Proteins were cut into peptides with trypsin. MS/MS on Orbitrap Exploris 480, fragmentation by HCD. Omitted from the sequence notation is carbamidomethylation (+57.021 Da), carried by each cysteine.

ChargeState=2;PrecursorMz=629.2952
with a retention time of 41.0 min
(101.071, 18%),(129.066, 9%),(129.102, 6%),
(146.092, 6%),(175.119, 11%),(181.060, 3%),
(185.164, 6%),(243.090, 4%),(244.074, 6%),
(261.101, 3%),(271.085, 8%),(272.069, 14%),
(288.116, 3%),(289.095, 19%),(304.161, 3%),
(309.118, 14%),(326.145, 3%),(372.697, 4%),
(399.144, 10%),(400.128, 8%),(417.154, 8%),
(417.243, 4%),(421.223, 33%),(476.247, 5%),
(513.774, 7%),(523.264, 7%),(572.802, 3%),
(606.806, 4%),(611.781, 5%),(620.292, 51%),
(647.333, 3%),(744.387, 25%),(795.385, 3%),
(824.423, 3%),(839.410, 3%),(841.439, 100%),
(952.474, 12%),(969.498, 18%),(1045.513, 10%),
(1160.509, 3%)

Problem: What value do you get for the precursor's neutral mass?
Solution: 1256.576 Da, which is the difference m/z − 1.00728 multiplied by 2.

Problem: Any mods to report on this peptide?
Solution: No, none.

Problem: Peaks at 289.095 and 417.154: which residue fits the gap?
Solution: Peak-to-peak difference 128.059; matches glutamine (Q), residue mass 128.059.

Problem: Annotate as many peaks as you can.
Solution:
* 175.119 = y1
* 304.161 = y2
* 417.243 = y3
* 647.333 = y5
* 744.387 = y6
* 372.697 = y6++
* 841.439 = y7
* 421.223 = y7++
* 969.498 = y8
* 289.095 = b2
* 417.154 = b3
* 952.474 = y8-NH3
* 476.247 = y8-H2O++
* 271.085 = b2-H2O
* 272.069 = b2-NH3
* 399.144 = b3-H2O
* 400.128 = b3-NH3
* 101.071 = a1
* 261.101 = a2
* 620.292 = precursor-H2O++

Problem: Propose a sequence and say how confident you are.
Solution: QCQPPTEIER
Certainty: firm
Alternative assignments: none found

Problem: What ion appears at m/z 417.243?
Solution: The annotation at m/z 417.243 is y3, which stands for the last 3 residues (IER), charge 1+.

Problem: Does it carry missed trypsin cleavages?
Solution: Zero missed sites.

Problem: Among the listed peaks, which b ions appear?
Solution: b2 and b3.